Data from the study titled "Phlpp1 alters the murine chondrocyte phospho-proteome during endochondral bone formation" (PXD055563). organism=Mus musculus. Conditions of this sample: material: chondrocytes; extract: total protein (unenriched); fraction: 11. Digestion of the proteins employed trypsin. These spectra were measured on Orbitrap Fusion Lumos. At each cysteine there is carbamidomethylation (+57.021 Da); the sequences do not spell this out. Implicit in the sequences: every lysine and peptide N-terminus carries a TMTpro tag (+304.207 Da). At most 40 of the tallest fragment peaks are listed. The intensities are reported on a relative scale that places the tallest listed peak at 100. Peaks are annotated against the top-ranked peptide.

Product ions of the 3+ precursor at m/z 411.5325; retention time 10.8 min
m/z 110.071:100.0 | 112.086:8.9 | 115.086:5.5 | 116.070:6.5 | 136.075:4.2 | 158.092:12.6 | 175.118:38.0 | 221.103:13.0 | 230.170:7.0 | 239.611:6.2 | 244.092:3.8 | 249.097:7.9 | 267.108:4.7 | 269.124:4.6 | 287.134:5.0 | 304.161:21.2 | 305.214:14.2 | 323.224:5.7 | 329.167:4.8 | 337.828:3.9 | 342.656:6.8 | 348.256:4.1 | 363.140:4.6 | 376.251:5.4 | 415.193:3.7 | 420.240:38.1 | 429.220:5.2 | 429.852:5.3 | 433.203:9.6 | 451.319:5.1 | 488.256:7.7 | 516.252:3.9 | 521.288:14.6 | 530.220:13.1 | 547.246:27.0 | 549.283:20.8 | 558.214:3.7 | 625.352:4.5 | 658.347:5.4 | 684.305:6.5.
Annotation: 110.071 (imm H), 112.086 (imm R-NH3), 158.092 (y1-NH3), 175.118 (y1), 244.092 (internal-NE), 249.097 (internal-EH-H2O), 267.108 (internal-EH), 287.134 (y2-NH3), 304.161 (y2), 305.214 (whole tag), 342.656 (y5^2), 415.193 (y3-H2O), 420.240 (b1), 433.203 (y3), 521.288 (a2), 530.220 (y4-NH3), 547.246 (y4), 549.283 (b2), 658.347 (a3), 684.305 (y5)
Likeliest peptide: DEHNEER
Posterior probability: 0.99
Chemical formula: C43[13C]7H78N14[15N]2O20
Monoisotopic mass: 1231.5754 Da
Intensity explained: 77%
Backbone bonds with an ion: 6 of 6
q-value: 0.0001
Taxon: Mus musculus